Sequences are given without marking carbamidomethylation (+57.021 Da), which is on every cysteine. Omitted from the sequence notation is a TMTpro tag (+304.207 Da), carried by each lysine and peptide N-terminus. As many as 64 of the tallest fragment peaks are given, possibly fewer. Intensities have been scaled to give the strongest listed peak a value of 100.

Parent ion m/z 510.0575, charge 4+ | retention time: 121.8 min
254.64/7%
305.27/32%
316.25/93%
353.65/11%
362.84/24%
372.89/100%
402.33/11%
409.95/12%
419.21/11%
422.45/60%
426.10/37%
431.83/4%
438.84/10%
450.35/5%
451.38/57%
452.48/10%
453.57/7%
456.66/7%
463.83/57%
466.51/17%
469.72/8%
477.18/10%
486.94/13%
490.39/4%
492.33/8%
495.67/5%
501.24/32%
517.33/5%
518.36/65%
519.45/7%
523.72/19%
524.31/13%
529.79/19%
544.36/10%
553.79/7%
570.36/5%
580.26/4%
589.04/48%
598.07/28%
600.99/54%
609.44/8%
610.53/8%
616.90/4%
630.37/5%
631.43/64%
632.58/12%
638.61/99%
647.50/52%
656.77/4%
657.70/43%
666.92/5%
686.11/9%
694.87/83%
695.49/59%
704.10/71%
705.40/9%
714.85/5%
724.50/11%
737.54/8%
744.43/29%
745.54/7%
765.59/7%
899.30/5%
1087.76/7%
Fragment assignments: 451.38 (y(1)), 254.64 (y(2)^2), 609.44 (y(3)), 305.27 (y(3)^2), 724.50 (y(4)), 362.84 (y(4)^2), 598.07 (y(8)^2), 647.50 (y(9)^2), 704.10 (y(10)^2), 419.21 (b(1)), 518.36 (b(2)), 631.43 (b(3)), 744.43 (b(4)), 486.94 (b(6)^2), 1087.76 (b(7)), 544.36 (b(7)^2), 600.99 (b(8)^2), 657.70 (b(9)^2), 714.85 (b(10)^2), 765.59 (b(11)^2), 524.31 (y(7)-H2O^2), 452.48 (y(1) M+1), 519.45 (b(2) M+1), 632.58 (b(3) M+1), 745.54 (b(4) M+1)
Call: NVLIVEDIIDTGK [confident]
Intensity explained: 42%; Neutral mass: 2036.201 Da

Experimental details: The specimen is from Mus musculus. Sample details: material: retina; mixed conditions: nine mouse strains at 4, 12 and 18 months, both sexes, plus pooled carrier channel. The protease here was trypsin. Instrument used: Orbitrap Eclipse. Fragmentation used: CID. MS2 resolution: low (0.5 m/z tolerance).